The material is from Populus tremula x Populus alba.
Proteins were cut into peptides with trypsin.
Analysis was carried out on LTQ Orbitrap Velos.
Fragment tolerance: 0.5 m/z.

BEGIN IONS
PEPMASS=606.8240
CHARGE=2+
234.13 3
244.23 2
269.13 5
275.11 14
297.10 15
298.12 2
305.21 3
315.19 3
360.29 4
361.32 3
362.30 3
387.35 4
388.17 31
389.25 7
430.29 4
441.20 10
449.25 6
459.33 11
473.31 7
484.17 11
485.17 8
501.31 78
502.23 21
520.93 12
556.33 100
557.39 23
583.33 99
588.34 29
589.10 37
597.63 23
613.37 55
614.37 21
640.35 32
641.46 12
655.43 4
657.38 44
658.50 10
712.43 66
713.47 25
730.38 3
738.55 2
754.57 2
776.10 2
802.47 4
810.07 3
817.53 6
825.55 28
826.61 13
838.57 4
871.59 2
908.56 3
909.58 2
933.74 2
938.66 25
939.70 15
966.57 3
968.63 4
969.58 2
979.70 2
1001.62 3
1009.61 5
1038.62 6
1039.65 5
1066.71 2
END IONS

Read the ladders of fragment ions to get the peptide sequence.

The precursor ion at m/z 606.8240 carries charge 2+, so its neutral mass is 1211.633 Da.

From a start of water plus a proton (19.018), the y ions read from the C-terminal end:
y? 305.21: +286.19 = an unread stretch
y? 459.33: +154.12 = perhaps G + P (order unknown)
y? 556.33: +97.00 = P
y? 613.37: +57.04 = G
y? 712.43: +99.06 = V
y? 825.55: +113.12 = L/I
y? 938.66: +113.11 = L/I
How far from the last y ion to MH+? 273.98 = perhaps C(+57.02) + N, or H + H (order unknown)

b series from the N-terminal end, starting value H+ (1.007):
b2 275.11: +274.10 = perhaps C(+57.02) + N, or H + H (order unknown)
b3 388.17: +113.06 = L/I
b4 501.31: +113.14 = L/I
b? 657.38: +156.07 = perhaps R, or G + V (order unknown)
b? 754.57: +97.19 = P
b? 908.56: +153.99 = perhaps G + P (order unknown)
b? 1009.61: +101.05 = T
b? 1066.71: +57.10 = G
From: last b ion; to: whole peptide (MH+ - H2O); difference: 127.92 = K/Q

From these steps alone: [gap 274.10]LLVGP[gap 153.99]TG(K/Q). Leu and Ile weigh the same, so both are written L.

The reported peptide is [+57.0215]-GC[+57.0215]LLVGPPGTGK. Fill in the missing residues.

274.10: [+57.0215]-GC[+57.0215], 274.074 by calculation
153.99: PG, 154.074 by calculation
The peptide's calculated mass is 1211.633 Da.

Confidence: 0.90
Peak assignments: b2 275.11; y3 305.21; a3 360.29; b3 388.17; b3+i 389.25; y5-18 441.20; y5 459.33; a4 473.31; b4 501.31; b4+i 502.23; y6 556.33; y6+i 557.39; precursor-18(2+) 597.63; y7 613.37; y7+i 614.37; b6 657.38; b6+i 658.50; y8 712.43; y8+i 713.47; b7 754.57; y9 825.55; y9+i 826.61; b9 908.56; b9+i 909.58; y10 938.66; y10+i 939.70; b10 1009.61; a11 1038.62; b11 1066.71